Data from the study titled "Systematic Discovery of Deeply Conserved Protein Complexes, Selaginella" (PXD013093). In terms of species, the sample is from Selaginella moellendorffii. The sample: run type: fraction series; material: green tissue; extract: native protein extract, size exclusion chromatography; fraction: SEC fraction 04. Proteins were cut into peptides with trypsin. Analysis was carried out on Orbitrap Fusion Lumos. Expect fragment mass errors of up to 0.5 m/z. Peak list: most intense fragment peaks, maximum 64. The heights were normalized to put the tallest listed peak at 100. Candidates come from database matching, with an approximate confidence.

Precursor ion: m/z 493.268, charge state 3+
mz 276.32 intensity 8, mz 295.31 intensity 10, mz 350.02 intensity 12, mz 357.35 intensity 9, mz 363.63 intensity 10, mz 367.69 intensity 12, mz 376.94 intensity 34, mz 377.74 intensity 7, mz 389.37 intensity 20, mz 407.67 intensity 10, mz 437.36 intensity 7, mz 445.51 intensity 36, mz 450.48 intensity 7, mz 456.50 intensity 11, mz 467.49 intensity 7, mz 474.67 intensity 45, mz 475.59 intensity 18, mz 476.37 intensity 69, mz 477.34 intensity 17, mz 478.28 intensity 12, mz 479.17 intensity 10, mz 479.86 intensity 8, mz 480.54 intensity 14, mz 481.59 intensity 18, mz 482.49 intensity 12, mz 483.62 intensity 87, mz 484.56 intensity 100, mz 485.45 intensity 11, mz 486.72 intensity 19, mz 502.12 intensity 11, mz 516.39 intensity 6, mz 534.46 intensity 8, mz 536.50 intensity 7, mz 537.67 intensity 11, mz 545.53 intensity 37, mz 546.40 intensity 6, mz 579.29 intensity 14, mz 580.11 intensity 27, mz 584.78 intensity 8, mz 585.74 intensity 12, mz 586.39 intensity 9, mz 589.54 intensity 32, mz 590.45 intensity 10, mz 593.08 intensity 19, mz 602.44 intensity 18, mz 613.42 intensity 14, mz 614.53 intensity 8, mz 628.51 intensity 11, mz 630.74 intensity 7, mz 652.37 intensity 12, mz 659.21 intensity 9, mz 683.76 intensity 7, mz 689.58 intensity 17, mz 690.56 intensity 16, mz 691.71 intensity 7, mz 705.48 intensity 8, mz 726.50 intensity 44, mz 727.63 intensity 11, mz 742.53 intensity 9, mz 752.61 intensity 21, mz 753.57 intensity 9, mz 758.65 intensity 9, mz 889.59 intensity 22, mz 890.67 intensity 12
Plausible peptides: {"KEEEPIYLSITR": "near certain"}
Chemical formula: C66H108N16O22 | Matched intensity: 41% | Order not fixed by the main ion series: K1-E4
Ions assigned:
y(2)	276.32
y(3)	389.37
y(4)	476.37
y(5)	589.54
y(5)^2+	295.31
y(6)	752.61
y(6)^2+	376.94
b(4)	516.39
b(5)	613.42
b(6)	726.50
b(7)	889.59
b(7)^2+	445.51
b(8)^2+	502.12
b(9)^2+	545.53
b(11)^2+	652.37
b(9)-H2O^2+	536.50
b(10)-H2O^2+	593.08
y(4) M+1	477.34
y(5) M+1	590.45
b(6) M+1	727.63
y(6) M+1	753.57
b(7) M+1	890.67